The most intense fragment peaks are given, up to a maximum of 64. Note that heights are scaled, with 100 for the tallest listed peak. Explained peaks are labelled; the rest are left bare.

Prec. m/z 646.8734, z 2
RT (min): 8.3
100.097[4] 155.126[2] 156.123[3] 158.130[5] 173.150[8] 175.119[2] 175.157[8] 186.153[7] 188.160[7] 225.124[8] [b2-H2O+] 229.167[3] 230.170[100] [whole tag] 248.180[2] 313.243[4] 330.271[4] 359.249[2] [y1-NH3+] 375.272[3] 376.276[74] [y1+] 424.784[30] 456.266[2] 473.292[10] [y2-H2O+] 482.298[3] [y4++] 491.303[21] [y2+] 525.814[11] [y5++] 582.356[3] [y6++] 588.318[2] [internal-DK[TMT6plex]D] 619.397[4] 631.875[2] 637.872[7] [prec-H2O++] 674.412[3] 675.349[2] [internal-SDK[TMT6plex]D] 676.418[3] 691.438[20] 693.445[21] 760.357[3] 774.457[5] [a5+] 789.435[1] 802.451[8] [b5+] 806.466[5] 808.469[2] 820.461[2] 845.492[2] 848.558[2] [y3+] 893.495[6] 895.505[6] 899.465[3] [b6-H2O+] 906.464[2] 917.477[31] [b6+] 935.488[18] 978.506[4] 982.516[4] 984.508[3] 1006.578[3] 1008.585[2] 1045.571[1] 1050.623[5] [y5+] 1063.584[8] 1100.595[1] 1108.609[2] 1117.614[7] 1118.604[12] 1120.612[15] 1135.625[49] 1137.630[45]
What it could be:
- [Acetyl]-SLSDK[TMT6plex]DK[TMT6plex], 0.99
PTMs: acetylation on the N-terminus, a TMT 6/10/11-plex tag on K5 and a TMT 6/10/11-plex tag on K7
Calculated monoisotopic mass: 1291.7389 Da
Precursor error: -5.2 ppm
Share of listed intensity explained: 46%
Backbone bonds with an ion: 6 of 6
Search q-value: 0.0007
From protein: Hemoglobin subunit alpha (si:ch211-5k11.8, Q6ZM17)
Protein positions: 2-8
Species: Danio rerio
Stretches of unproven order: none

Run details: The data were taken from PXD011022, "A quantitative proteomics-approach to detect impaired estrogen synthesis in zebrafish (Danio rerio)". The sample material stems from Danio rerio. Experimental condition: material: testis; time: 21 days exposure. The peptides come from proteins digested with trypsin. The instrument was Q Exactive.